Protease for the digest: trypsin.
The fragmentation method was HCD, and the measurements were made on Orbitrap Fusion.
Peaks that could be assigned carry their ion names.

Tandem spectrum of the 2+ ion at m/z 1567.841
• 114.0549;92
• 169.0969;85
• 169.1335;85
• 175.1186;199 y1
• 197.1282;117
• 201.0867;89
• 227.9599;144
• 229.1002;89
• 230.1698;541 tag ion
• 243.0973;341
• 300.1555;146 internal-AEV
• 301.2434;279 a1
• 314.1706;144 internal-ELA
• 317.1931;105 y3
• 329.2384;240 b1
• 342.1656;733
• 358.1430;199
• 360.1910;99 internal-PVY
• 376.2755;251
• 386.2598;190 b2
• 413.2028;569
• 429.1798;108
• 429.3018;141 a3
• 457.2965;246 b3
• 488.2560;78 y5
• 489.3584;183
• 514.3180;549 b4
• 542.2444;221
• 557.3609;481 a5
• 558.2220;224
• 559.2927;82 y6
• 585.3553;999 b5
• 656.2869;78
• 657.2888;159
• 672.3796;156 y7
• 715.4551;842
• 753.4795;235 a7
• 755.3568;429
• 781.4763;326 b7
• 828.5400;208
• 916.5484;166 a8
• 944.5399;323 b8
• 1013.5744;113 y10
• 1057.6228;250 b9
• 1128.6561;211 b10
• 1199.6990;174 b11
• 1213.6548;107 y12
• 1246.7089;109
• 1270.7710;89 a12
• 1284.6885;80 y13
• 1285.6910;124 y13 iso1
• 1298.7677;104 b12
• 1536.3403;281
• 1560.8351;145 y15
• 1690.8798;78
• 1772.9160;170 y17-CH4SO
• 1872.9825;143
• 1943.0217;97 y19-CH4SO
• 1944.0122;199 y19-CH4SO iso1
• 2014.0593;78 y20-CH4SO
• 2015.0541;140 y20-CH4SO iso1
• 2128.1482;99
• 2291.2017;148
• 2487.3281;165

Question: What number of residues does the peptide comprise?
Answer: The peptide is 29 residues long.

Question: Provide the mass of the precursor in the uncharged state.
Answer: M = (m/z − 1.00728) × 2 = 3133.667 Da.

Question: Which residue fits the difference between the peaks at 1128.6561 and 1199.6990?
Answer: They sit 71.0429 apart, and that matches alanine (A) (residue mass 71.0371).

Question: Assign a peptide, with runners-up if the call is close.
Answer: [TMT6plex]-VGAGAPVYLAAVM[Oxidation]EYLAAEVLELAGNAAR
ID confidence: confident